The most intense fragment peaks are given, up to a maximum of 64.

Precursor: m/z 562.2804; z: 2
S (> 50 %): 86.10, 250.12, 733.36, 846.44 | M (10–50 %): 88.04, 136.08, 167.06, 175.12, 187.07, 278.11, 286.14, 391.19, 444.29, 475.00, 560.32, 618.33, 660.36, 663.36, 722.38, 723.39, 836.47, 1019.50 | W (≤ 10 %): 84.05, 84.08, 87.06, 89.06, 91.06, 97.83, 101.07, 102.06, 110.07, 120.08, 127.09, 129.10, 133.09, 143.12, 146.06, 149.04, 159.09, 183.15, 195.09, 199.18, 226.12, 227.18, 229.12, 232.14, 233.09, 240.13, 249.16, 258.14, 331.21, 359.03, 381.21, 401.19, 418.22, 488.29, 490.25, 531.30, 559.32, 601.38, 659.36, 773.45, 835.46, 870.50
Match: NYLDSIGWR
ID confidence: 0.99
Mods: none
Theoretical neutral mass: 1122.5458 Da
Precursor mass error: +0.4 ppm
Matched intensity: 57%
Backbone bonds with an ion: 6 of 8
Measured neutral mass: 1122.546 Da
Peaks accounted for: 86.10 = L/I immonium | 87.06 = a1 | 88.04 = D immonium | 136.08 = Y immonium | 159.09 = W immonium | 175.12 = y1 | 229.12 = int. LD | 240.13 = int. SIG-H2O | 250.12 = a2 | 258.14 = int. SIG | 278.11 = b2 | 391.19 = b3 | 401.19 = y3-NH3 | 418.22 = y3 | 531.30 = y4 | 618.33 = y5 | 733.36 = y6 | 846.44 = y7

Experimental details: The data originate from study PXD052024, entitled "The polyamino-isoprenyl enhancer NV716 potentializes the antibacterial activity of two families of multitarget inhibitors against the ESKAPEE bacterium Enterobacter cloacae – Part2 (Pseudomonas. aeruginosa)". Source organism: Pseudomonas aeruginosa BWHPSA046. Target proteins of the cyclophostin/cyclipostin analog inhibitor probe CyC32yne were captured from a total lysate of Pseudomonas aeruginosa PAO1 by click-chemistry activity-based protein profiling. Probe-treated lysate was compared with a DMSO control lysate by label-free proteomics. Sample details: strain: PAO1; material: total cell lysate; extract: streptavidin enrichment of desthiobiotin-clicked proteins. The proteins had been digested by trypsin. Measured on Q Exactive Plus. Fragment m/z values are singly charged equivalents where a charge could be assigned, and as recorded otherwise.